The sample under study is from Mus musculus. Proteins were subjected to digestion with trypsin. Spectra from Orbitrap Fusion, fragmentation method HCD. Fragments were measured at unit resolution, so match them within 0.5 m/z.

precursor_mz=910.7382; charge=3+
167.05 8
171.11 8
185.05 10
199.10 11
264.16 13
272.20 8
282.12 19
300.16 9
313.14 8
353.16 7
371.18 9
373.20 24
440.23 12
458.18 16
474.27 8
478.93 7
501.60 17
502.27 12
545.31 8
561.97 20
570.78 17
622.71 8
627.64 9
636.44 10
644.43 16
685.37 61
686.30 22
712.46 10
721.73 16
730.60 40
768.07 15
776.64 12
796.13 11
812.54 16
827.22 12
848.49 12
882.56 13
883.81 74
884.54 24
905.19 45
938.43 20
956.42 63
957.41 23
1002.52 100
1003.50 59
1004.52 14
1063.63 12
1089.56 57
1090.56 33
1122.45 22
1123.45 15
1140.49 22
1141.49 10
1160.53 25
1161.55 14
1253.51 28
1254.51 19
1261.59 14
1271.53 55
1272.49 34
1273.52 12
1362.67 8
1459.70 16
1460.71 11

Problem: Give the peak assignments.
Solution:
  1002.52 y9
  956.42 b9
  685.37 y6
  1003.50 y9 M+1
  1089.56 y10
  1271.53 b12
  730.60 y14++
  1272.49 b12 M+1
  1090.56 y10 M+1
  1253.51 b12-H2O
  1160.53 y11
  373.20 y3
  957.41 b9 M+1
  686.30 y6 M+1
  1122.45 b11-H2O
  1140.49 b11
  938.43 b9-H2O
  570.78 b11++
  1459.70 y14
  812.54 b16-H2O++
  1261.59 y12
  1161.55 y11 M+1
  827.22 b8
  848.49 y7
  1460.71 y14 M+1
  796.13 y15++
  1141.49 b11 M+1
  636.44 b12++
  1362.67 y13
  545.31 y10++
  474.27 y4
  478.93 b9++

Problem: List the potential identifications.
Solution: NQDHSASSEPSMPTTASPGYPNTPEK [0.99]

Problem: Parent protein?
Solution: Uncharacterized protein (Acer2, Q9CWF9), residues 13 to 38.